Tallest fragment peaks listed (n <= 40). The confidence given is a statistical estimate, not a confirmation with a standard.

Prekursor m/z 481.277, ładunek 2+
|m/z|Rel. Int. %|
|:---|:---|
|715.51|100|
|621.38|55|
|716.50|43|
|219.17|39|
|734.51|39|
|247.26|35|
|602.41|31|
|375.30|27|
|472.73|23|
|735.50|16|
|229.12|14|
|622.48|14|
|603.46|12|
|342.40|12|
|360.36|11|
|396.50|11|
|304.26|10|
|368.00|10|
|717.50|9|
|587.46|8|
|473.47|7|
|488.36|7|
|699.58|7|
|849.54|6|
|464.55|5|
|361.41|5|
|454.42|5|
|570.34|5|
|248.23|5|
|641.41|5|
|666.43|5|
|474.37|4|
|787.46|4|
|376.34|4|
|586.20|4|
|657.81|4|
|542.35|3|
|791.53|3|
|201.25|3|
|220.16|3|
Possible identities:
1. FVLNLAER, very strong, 99%
Elemental formula: C44H72N12O12
Calculated monoisotopic mass: 960.5393 Da
Bond coverage: 6 of 7
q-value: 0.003
Fragment matches: a(2) 219.17, b(2)-H2O 229.12, b(2) 247.26, y(2) 304.26, b(3)-H2O 342.40, b(3) 360.36, y(3) 375.30, y(3) isotope 376.34, b(4) 474.37, y(4) 488.36, b(5)-NH3 570.34, b(5) 587.46, y(5) 602.41, y(5) isotope 603.46, b(6)-NH3 641.41, y(6) 715.51, y(6) isotope 716.50, b(7) 787.46

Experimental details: The study's record names Bathymodiolus thermophilus and Bathymodiolus azoricus. Experimental condition: material: gill tissue. Peptides were produced with trypsin as the protease. Fragment m/z values are accurate only to about 0.5.